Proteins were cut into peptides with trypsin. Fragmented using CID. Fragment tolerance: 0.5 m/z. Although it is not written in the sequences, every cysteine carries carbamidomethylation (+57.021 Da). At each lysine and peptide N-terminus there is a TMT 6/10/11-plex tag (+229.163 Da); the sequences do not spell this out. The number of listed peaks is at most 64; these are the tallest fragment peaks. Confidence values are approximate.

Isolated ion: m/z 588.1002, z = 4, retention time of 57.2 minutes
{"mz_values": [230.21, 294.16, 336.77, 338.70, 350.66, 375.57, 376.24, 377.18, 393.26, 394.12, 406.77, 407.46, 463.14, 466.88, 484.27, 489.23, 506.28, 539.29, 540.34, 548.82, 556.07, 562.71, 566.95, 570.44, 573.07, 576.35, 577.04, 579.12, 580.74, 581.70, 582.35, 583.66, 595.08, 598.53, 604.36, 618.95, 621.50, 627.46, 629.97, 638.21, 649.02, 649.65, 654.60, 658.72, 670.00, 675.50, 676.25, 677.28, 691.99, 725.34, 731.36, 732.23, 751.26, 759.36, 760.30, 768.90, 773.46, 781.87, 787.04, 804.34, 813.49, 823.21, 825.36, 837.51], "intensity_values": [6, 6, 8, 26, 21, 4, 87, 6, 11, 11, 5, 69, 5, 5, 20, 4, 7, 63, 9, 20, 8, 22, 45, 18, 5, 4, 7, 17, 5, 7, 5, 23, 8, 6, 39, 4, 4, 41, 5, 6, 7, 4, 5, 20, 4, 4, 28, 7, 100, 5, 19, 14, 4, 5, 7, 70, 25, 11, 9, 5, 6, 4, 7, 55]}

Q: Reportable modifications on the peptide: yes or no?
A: No modifications to list.

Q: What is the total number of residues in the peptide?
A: It has 13 residues.

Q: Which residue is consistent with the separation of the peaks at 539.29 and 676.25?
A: The gap equals 136.96 and corresponds to histidine (H), which has a residue mass of 137.06.

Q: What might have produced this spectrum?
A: KIIPTLEEYQHYK
Est. probability: 0.99

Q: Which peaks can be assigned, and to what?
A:
b8²⁺ 691.99
y1 376.24
y10²⁺ 768.90
b3²⁺ 407.46
y2 539.29
b10²⁺ 837.51
b7²⁺ 627.46
b11³⁺ or y7-H2O²⁺ 604.36
y3 676.25
y3²⁺ 338.70
b9²⁺ 773.46
parent-H2O⁴⁺ 583.66
b6²⁺ 562.71
b2²⁺ 350.66
y5²⁺ 484.27
y6²⁺ 548.82
y2 isotope 540.34
y3 isotope 677.28
y11²⁺ 825.36
b3 813.49
y1 isotope 377.18
y4 804.34
y8²⁺ 670.00

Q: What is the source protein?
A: Isoform 3 of Heterogeneous nuclear ribonucleoprotein K (Hnrnpk, P61979-3), residues 103 to 115 (not unique: other genes encoding it, 2).

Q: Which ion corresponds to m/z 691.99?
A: The ion at m/z 691.99 is b8²⁺, corresponding to the first 8 residues (KIIPTLEE), charge 2+.